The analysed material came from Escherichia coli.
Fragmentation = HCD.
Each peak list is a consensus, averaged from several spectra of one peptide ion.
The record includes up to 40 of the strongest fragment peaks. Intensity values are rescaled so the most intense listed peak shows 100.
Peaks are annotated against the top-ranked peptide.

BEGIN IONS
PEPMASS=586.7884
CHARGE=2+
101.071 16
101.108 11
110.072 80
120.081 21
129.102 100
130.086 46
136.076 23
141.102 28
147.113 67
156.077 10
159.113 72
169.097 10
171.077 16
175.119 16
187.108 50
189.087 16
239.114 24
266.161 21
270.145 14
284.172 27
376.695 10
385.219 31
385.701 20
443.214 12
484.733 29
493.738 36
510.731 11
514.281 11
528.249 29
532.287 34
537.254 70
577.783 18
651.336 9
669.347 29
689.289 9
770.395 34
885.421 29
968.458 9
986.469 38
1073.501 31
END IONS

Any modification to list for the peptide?
No modification to report.

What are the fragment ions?
147.113 → y_1 +K
284.172 → y_2 +H
385.219 → y_3 +T
532.287 → y_4 +F
669.347 → y_5 +H
770.395 → y_6 +T
385.701 → y_6^2
885.421 → y_7 +D
443.214 → y_7^2
986.469 → y_8 +T
493.738 → y_8^2
1073.501 → y_9 +S
537.254 → y_9^2
187.108 → b_2 +VS
129.102 → y_1-H2O
130.086 → y_1-NH3
266.161 → y_2-H2O
514.281 → y_4-H2O
651.336 → y_5-H2O
376.695 → y_6-H2O^2
968.458 → y_8-H2O
484.733 → y_8-H2O^2
528.249 → y_9-H2O^2
169.097 → b_2-H2O
270.145 → b_3-H2O
159.113 → a_2
577.783 → parent-H2O^2
171.077 → int. ST-H2O
189.087 → int. ST
239.114 → int. TH
101.108 → imm K
110.072 → imm H
120.081 → imm F

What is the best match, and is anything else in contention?
VSTDTHFTHK
ID confidence: 99%
Alternative assignments: none

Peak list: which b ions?
b2.

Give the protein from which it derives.
Alkyl hydroperoxide reductase C (ahpC, P0AE08), residues 71 to 80.